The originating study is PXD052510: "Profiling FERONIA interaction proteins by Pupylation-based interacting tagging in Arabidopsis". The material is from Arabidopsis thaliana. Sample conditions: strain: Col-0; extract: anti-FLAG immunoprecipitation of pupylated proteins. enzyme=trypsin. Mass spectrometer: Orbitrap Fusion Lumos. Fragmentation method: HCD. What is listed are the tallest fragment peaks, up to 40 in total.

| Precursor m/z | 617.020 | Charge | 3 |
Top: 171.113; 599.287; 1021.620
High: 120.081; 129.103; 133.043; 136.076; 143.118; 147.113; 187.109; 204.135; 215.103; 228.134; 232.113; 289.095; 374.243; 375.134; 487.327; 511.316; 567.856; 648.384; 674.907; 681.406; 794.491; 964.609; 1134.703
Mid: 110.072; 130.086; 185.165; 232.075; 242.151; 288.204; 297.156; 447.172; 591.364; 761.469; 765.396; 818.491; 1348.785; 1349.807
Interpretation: LGAC[+57.0215]VDVLGGLIH[+57.0215]IGLGK
Conf.: fairly high
Elemental formula: C82H141N23O23S; Calculated monoisotopic mass: 1848.0291 Da; Matched intensity: 70%; Bond coverage: 12 of 17; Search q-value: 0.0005; Measured neutral mass: 1848.038 Da; Residues the ladder does not order: L1-G2, C4-V5, D6-V7, G10-L11, G15-L16
Identified fragments: 110.072: immonium H | 129.103: y1-H2O+ | 130.086: y1-NH3+ | 133.043: immonium C(cam) | 143.118: a2+ | 147.113: y1+ | 171.113: b2+ | 187.109: y2-NH3+ | 204.135: y2+ | 215.103: VD internal | 228.134: LGG internal | 232.075: AC[+57.0215] internal | 242.151: b3+ | 289.095: GAC[+57.0215] internal | 374.243: y4+ | 375.134: C[+57.0215]VD internal | 487.327: y5+ | 511.316: y10++ | 567.856: y11++ | 674.907: y13++ | 681.406: y6+ | 794.491: y7+ | 964.609: y9+ | 1021.620: y10+ | 1134.703: y11+ | 1348.785: y13+